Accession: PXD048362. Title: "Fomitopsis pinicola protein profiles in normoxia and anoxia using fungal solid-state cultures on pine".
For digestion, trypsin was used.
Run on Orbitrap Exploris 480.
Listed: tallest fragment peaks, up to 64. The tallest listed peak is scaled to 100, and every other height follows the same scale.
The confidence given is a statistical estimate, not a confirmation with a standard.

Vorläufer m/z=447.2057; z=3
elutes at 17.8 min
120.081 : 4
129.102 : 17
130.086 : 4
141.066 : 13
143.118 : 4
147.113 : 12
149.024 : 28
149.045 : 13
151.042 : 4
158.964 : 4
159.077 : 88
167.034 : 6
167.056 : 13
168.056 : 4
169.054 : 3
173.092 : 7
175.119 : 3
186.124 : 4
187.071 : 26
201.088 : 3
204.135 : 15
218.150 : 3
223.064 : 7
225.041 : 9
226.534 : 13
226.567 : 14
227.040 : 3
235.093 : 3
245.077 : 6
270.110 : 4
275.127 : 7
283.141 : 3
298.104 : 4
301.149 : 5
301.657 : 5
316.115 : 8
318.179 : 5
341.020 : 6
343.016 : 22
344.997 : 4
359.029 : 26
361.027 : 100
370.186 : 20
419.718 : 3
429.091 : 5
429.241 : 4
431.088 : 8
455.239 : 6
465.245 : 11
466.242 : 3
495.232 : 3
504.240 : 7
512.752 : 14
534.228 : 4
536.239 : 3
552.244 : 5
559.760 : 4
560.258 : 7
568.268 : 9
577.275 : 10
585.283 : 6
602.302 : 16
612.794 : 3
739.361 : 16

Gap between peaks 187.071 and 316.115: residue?
They sit 129.044 apart, and that matches glutamate (E) (residue mass 129.043).

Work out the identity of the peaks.
147.113 is y1 +K; 204.135 is y2 +G; 318.179 is y3 +N; 465.245 is y4 +F; 602.302 is y5 +H; 301.657 is y5++; 739.361 is y6 +H; 370.186 is y6++; 419.718 is y7++ +V; 455.239 is y8++ +A; 512.752 is y9++ +D; 577.275 is y10++ +E; 612.794 is y11++ +A; 187.071 is b2 +DA; 316.115 is b3 +E; 129.102 is y1-H2O; 130.086 is y1-NH3; 186.124 is y2-H2O; 301.149 is y3-NH3; 585.283 is y5-NH3; 504.240 is y9-NH3++; 568.268 is y10-H2O++; 298.104 is b3-H2O; 159.077 is a2; 173.092 is int AE-CO; 201.088 is int AE; 245.077 is int ED; 275.127 is int HH; 536.239 is int HHFN; 120.081 is imm F

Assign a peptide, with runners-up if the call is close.
DAEDAVHHFNGK
Posterior probability: 99%

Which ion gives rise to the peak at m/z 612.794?
The signal at m/z 612.794 is annotated y11++: the last 11 residues (AEDAVHHFNGK), charge 2+.

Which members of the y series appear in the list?
y1, y2, y3, y4, y5, y6, y7, y8, y9, y10 and y11.

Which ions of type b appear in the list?
b2 and b3.

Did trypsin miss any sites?
No site was missed.